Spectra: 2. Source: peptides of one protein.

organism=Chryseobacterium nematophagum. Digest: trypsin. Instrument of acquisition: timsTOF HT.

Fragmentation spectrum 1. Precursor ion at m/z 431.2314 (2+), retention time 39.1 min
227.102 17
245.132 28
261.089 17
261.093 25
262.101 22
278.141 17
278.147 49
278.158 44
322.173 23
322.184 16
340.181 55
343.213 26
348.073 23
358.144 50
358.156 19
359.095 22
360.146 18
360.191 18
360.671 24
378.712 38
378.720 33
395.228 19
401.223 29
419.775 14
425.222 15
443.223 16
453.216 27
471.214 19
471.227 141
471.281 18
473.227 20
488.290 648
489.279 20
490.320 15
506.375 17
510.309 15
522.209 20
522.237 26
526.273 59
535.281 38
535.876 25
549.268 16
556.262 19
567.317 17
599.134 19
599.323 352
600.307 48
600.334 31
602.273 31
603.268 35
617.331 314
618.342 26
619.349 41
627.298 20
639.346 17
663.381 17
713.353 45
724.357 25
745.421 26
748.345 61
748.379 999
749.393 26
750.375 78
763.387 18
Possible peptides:
  IMEPIMK, 0.98
Peaks accounted for: 227.10 EP internal | 245.13 b(2) | 261.09 ME internal | 278.16 y(2) | 358.14 MEP internal | 453.22 b(4)-H2O | 471.23 b(4) | 488.29 y(4) | 599.32 y(5)-H2O | 600.31 y(5)-NH3 | 617.33 y(5) | 748.38 y(6)

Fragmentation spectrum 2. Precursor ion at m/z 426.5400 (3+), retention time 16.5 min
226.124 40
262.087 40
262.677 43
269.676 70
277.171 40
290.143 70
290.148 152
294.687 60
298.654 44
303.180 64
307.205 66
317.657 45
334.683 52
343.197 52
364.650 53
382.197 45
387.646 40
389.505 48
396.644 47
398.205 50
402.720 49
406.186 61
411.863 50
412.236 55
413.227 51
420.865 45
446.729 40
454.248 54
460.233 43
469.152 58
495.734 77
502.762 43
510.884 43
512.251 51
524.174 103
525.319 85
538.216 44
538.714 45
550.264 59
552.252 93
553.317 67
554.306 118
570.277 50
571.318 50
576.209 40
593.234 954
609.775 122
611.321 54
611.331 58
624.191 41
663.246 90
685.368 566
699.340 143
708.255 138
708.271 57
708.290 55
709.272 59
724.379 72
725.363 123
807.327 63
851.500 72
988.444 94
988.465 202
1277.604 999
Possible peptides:
  RRGTVN[Deamidated]GMDDR, 0.99
Peaks accounted for: 290.15 y(2) | 334.68 b(6)-NH3^2 | 343.20 b(6)^2 | 420.87 precursor-NH3^3 | 454.25 b(4)-NH3 | 552.25 b(10)^2 | 553.32 b(5)-NH3 | 576.21 y(5)-NH3 | 593.23 y(5) | 685.37 b(6) | 708.26 y(6) | 724.38 b(7)-H2O | 725.36 b(7)-NH3 | 807.33 y(7) | 988.47 b(9) | 1277.60 precursor

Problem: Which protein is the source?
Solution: Elongation factor G (fusA, A0A3M7LG00).

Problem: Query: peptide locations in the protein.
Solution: IMEPIMK (613-619), RRGTVNGMDDR (639-649).

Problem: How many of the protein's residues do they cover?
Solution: 18 of 705 residues; coverage 3%.